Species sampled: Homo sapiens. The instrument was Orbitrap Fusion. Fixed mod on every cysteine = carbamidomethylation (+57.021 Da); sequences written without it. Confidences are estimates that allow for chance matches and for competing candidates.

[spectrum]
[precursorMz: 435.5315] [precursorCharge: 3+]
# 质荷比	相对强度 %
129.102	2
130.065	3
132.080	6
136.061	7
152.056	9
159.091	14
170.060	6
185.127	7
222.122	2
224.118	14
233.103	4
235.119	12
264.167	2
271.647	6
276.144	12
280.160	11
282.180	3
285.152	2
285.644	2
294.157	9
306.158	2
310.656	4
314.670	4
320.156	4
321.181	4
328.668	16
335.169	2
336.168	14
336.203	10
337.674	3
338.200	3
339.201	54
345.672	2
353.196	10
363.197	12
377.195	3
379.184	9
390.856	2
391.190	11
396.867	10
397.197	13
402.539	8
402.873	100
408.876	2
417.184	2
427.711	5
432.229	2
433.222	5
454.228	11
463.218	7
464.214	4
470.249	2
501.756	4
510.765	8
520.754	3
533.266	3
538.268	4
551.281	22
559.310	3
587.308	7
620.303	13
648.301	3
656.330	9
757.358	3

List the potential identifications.
WR[+10.0083]PHS[+79.9663]PDGPR[+10.0083] (prob. 99%)

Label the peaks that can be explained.
mz,ion
185.127,y1
282.180,y2
339.201,y3
454.228,y4
551.281,y5
276.144,y5^2+
353.196,b2
587.308,b4
294.157,b4^2+
264.167,y2-H2O
533.266,y5-H2O
620.303,y6-H3PO4
310.656,y6-H3PO4^2+
757.358,y7-H3PO4
379.184,y7-H3PO4^2+
427.711,y8-H3PO4^2+
510.765,y9-H3PO4^2+
336.168,b2-NH3
433.222,b3-NH3
285.152,b4-H2O^2+
285.644,b4-NH3^2+
656.330,b5-H3PO4
328.668,b5-H3PO4^2+
377.195,b6-H3PO4^2+
463.218,b8-H3PO4^2+
559.310,a4
402.873,p-H3PO4^3+
235.119,internal-PH
159.091,immonium W

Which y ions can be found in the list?
y1, y2, y3, y4 and y5.

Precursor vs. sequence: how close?
theoretical_mz=435.5315; error=0.0 ppm.

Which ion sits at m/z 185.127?
mz=185.127; ion=y1; description=the last residue (R), charge 1+